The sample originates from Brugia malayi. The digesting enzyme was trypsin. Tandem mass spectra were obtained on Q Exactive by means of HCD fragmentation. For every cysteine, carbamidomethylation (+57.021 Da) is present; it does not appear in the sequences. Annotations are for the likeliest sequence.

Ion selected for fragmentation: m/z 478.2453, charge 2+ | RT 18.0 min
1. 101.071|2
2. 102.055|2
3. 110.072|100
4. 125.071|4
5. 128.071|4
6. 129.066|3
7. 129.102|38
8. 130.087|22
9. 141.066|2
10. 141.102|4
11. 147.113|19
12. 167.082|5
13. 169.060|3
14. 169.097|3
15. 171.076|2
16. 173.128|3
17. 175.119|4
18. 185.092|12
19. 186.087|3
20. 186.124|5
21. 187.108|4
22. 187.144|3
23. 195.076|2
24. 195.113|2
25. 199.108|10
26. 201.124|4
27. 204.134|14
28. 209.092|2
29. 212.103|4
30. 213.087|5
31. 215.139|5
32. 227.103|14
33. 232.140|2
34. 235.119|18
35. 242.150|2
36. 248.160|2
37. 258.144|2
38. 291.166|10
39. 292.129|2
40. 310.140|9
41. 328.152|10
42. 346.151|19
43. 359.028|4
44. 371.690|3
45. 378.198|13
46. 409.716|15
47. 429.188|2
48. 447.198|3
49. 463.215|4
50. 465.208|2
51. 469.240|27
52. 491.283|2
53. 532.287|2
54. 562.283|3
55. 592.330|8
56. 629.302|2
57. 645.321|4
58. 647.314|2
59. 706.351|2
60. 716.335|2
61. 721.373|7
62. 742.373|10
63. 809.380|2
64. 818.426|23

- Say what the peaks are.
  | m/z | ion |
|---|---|
| 147.113 | y1+ |
| 204.134 | y2+ |
| 291.166 | y3+ |
| 378.198 | y4+ |
| 491.283 | y5+ |
| 592.330 | y6+ |
| 721.373 | y7+ |
| 818.426 | y8+ |
| 409.716 | y8++ |
| 235.119 | b2+ |
| 465.208 | b4+ |
| 809.380 | b8+ |
| 129.102 | y1-H2O+ |
| 130.087 | y1-NH3+ |
| 186.124 | y2-H2O+ |
| 187.108 | y2-NH3+ |
| 346.151 | b3-H2O+ |
| 447.198 | b4-H2O+ |
| 647.314 | b6-H2O+ |
| 469.240 | precursor-H2O++ |
| 173.128 | internal IS-CO |
| 187.144 | internal TI-CO |
| 199.108 | internal PE-CO |
| 201.124 | internal IS |
| 209.092 | internal PE-H2O |
| 215.139 | internal TI |
| 227.103 | internal PE |
| 310.140 | internal PET-H2O |
| 328.152 | internal PET |
| 102.055 | imm. E |
| 110.072 | imm. H |

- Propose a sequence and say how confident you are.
  HPETISSGK
Reliability: 0.99

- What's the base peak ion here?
  The annotation at m/z 110.072 is imm. H, which stands for the immonium ion of histidine.